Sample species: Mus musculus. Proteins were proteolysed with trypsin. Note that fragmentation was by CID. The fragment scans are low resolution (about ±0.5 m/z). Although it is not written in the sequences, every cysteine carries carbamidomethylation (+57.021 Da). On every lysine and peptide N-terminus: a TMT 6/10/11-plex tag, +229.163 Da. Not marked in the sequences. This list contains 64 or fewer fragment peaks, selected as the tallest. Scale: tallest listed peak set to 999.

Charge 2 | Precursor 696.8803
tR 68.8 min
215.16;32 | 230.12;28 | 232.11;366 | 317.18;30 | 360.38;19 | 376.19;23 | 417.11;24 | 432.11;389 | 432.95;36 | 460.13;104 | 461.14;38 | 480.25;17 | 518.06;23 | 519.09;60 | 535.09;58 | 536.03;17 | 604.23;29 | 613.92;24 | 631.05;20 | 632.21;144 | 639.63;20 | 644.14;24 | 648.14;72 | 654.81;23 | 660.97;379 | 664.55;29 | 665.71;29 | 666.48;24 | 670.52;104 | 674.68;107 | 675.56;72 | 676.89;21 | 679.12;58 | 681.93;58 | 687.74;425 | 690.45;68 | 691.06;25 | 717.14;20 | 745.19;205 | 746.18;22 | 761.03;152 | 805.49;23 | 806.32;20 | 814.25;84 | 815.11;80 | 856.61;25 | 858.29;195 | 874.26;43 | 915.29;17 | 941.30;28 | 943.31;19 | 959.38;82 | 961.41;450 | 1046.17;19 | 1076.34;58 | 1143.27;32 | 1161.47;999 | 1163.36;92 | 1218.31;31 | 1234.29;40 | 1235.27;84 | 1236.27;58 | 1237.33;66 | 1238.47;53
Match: SDSILLTSDGR 0.99
Mods: only the fixed ones
Molecular formula: C55[13C]4H102N15[15N]O22
Calculated monoisotopic mass: 1391.7459 Da
Share of listed intensity explained: 63%
Protein match: Serine/threonine-protein kinase PAK 5 (Pak5, Q8C015)
Location: 571-581
Organism: Mus musculus
Observed mass: 1391.746 Da
Fragment matches: 232.11: y2, 317.18: b1, 432.11: b2, 432.95: b2 isotope, 518.06: y5-NH3, 519.09: b3, 535.09: y5, 536.03: y5 isotope, 604.23: a4, 631.05: y6-NH3, 632.21: b4, 648.14: y6, 687.74: parent-H2O 2+, 745.19: b5, 746.18: b5 isotope, 858.29: b6, 874.26: y8, 941.30: b7-H2O, 943.31: y9-H2O, 959.38: b7, 961.41: y9, 1076.34: y10, 1161.47: b9